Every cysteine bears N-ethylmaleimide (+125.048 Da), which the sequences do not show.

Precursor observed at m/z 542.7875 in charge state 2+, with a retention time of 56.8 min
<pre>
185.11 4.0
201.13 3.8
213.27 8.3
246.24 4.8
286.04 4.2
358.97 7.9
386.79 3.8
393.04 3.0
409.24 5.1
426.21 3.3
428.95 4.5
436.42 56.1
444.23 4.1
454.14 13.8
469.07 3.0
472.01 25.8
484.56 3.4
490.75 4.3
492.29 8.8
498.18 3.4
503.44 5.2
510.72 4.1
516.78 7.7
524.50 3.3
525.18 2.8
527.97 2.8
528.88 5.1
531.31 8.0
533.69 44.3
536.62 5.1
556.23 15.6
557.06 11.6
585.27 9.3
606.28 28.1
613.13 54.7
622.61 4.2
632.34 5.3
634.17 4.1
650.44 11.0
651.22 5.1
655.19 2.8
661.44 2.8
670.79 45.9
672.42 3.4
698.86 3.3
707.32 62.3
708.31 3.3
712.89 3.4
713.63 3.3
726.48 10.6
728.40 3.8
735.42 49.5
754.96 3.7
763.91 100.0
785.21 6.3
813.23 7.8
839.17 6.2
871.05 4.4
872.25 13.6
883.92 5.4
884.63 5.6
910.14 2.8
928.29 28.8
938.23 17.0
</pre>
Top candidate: GVDSLGFYVK (99%)
Monoisotopic mass: 1083.5601 Da
Explained intensity: 29%
Bonds covered: 8 of 9
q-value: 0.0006
Annotated peaks:
358.97 b4
409.24 y3
454.14 b5-18
472.01 b5
533.69 precursor-18(2+)
556.23 y4
613.13 y5
726.48 y6
813.23 y7
839.17 b8
928.29 y8
938.23 b9

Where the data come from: Protease: trypsin. MS instrument: Orbitrap Fusion Lumos | fragmentation: CID. Fragments were measured at unit resolution, so match them within 0.5 m/z.